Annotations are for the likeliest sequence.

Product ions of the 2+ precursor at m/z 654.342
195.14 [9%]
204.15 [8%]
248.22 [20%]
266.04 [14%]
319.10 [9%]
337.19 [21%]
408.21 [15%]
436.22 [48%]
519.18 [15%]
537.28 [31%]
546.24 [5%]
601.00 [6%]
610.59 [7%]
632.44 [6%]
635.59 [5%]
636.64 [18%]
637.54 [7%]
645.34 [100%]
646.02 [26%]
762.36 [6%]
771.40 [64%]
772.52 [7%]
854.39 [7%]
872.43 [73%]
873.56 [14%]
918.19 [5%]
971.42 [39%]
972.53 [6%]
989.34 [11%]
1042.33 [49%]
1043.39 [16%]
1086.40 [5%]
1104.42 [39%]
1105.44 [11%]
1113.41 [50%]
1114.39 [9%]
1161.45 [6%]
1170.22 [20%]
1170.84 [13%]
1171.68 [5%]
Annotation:
y2 204.15
y5 546.24
y7 771.40
y8 872.43
y9 971.42
y10 1042.33
y11 1113.41
y12 1170.84
b2 195.14
b3 266.04
b4 337.19
b5 436.22
b6 537.28
b8 762.36
b10 989.34
b11 1104.42
b12 1161.45
y8-H2O 854.39
b3-H2O 248.22
b6-H2O 519.18
b11-H2O 1086.40
a5 408.21
y3 or b4-H2O 319.10
precursor-H2O^2 645.34
y7+i 772.52
y8+i 873.56
y10+i 1043.39
b11+i 1105.44
y11+i 1114.39
y12+i 1171.68
Rank 1: HGAAVTPQNLDGK
Est. probability: 0.99
Mods: none
Molecular formula: C55H90N18O19
Calculated monoisotopic mass: 1306.6630 Da
Explained intensity: 87%
Bonds covered: 10 of 12
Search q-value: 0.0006
Observed mass: 1306.669 Da
Residues the ladder does not order: P7-Q8, N9-L10

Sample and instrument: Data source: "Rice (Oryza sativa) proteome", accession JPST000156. Sample organism: Oryza sativa. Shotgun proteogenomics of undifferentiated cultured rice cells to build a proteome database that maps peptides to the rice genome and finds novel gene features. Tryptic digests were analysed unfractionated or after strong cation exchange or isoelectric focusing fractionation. Sample conditions: material: undifferentiated cultured cells; extract: tryptic digest; fraction: IEF fraction 4. Protease used: trypsin. The peptides were measured on LTQ Orbitrap. MS2 resolution: low (0.5 m/z tolerance).